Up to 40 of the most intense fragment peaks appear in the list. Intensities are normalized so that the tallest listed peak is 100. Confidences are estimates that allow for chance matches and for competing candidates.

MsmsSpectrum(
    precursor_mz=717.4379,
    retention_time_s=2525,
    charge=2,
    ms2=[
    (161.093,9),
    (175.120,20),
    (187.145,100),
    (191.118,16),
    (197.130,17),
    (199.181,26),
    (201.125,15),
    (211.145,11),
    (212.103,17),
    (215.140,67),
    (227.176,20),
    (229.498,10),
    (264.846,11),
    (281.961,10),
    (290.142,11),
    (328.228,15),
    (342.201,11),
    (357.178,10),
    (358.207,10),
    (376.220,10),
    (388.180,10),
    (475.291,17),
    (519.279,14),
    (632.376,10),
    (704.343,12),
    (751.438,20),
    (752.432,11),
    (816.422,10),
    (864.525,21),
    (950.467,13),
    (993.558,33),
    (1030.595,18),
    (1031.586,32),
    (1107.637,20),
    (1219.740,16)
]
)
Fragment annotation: y3 +QTK 376.220 | y4 +V 475.291 | y6 +YI 751.438 | y7 +L 864.525 | y8 +E 993.558 | y10 +LL 1219.740 | b2 +TL 215.140 | b3 +L 328.228 | y3-H2O 358.207 | b2-H2O 197.130 | a2 187.145 | LL-CO internal 199.181 | LL internal 227.176
Interpretation: TLLLELYIVQTK, almost certain
Theoretical neutral mass: 1432.8541 Da
Order not shown by the fragments: T1-L2, Y7-I8, Q10-K12

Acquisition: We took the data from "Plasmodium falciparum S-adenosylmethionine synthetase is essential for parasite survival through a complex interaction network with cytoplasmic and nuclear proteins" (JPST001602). The protease used was trypsin. Acquired with HCD fragmentation.